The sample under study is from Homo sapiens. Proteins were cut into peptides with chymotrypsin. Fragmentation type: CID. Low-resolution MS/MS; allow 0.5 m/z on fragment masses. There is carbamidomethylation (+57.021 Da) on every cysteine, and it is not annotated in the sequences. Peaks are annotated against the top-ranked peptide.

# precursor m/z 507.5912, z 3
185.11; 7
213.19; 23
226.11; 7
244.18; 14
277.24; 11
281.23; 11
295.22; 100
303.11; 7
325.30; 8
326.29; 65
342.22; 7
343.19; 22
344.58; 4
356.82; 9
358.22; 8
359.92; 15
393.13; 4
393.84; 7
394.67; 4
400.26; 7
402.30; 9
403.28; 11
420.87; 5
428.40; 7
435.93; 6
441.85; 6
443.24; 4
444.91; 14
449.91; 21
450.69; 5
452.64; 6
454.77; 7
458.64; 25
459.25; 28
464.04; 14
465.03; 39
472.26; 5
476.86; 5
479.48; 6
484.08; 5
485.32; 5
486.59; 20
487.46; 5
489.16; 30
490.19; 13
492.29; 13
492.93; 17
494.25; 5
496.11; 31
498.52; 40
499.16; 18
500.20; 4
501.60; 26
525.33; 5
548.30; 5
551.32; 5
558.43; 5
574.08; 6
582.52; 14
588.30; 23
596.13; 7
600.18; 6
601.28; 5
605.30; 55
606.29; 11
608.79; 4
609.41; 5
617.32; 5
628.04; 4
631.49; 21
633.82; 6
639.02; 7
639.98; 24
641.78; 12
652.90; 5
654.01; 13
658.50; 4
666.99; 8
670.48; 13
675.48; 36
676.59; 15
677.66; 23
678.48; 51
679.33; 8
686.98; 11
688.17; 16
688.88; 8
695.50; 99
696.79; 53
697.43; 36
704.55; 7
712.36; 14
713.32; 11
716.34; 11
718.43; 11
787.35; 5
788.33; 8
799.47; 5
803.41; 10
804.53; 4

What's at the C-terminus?
Residue: leucine or isoleucine (L/I).

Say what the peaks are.
548.30 is y4, 605.30 is y5 +G, 718.43 is y6 +L, 359.92 is y6^2+, 582.52 is y10^2+, 639.98 is y11^2+ +D, 696.79 is y12^2+ +N, 465.03 is y12^3+, 358.22 is b4, 489.16 is b5 +M, 617.32 is b6 +K, 716.34 is b7 +V, 803.41 is b8 +S, 458.64 is b9^2+ +L, 695.50 is b13^2+, 588.30 is y5-NH3, 449.91 is b9-H2O^2+, 490.19 is b5 isotope, 606.29 is y5 isotope, 804.53 is b8 isotope

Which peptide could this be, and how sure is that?
#1 GANDMKVSLGKCQL	high, 99%

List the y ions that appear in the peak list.
y4, y5, y6, y10, y11 and y12.

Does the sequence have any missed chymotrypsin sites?
Uncut after L9; total 1.

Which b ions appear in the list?
b4, b5, b6, b7, b8, b9 and b13.